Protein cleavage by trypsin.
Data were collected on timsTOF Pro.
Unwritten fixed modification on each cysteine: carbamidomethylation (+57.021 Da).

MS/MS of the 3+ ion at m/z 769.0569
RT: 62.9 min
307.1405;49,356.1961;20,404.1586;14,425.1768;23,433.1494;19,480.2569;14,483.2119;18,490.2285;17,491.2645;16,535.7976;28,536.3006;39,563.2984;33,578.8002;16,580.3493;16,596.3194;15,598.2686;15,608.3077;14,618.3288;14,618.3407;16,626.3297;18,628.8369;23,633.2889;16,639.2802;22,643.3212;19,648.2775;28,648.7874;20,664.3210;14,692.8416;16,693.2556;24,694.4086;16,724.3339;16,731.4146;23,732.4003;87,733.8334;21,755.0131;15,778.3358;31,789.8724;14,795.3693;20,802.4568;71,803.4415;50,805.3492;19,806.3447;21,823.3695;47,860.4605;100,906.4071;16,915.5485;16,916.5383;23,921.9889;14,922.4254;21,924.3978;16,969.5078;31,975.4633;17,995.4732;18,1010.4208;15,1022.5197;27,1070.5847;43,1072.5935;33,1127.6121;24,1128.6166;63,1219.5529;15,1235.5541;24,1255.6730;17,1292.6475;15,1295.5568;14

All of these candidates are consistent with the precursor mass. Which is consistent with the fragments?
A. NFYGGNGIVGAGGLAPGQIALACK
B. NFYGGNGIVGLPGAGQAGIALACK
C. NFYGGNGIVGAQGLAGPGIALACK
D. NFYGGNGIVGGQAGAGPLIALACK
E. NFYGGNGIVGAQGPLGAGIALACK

E, i.e. NFYGGNGIVGAQGPLGAGIALACK.

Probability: 99%
Identified fragments:
y(9)	860.46
y(7)	732.40
y(8)	803.44
y(2)	307.14
b(8)	823.37
y(11)	1070.58
y(11)²⁺	535.80
y(22)²⁺	1022.52
y(12)	1127.61
b(7)-NH3	693.26
b(13)	1235.55
b(3)	425.18
b(8)-NH3	806.34
b(9)	922.43
a(8)	795.37
b(8)-H2O	805.35
y(13)	1255.67
y(4)	491.26